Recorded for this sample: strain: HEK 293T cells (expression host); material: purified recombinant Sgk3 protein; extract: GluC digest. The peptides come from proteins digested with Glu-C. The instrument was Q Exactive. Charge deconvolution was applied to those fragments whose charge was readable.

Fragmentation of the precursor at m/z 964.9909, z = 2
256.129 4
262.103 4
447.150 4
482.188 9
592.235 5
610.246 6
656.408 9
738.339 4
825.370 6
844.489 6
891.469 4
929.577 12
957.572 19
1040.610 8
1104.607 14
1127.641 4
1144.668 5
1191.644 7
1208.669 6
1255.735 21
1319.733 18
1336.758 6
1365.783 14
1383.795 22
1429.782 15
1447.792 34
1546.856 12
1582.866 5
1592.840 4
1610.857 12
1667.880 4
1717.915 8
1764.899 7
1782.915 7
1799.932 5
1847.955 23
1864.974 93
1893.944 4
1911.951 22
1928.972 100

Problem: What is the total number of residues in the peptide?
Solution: A total of 17 residues.

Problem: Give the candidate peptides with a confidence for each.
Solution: VSSLLRTSIM(ox)SKQYGNE (0.99)

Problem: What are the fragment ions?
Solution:
- 262.10: y2
- 482.19: y4
- 610.25: y5
- 738.34: y6
- 825.37: y7
- 656.41: b6
- 844.49: b8
- 957.57: b9
- 1104.61: b10
- 1191.64: b11
- 1319.73: b12
- 1447.79: b13
- 1610.86: b14
- 1667.88: b15
- 891.47: b16^2
- 592.24: y5-H2O
- 256.13: b3-H2O
- 1040.61: b10-CH4SO
- 1127.64: b11-CH4SO
- 1255.74: b12-CH4SO
- 1383.80: b13-CH4SO
- 1429.78: b13-H2O
- 1546.86: b14-CH4SO
- 1592.84: b14-H2O
- 1717.92: b16-CH4SO
- 1764.90: b16-NH3
- 929.58: a9
- 1582.87: a14
- 1928.97: p

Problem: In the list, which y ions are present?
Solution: y2, y4, y5, y6 and y7.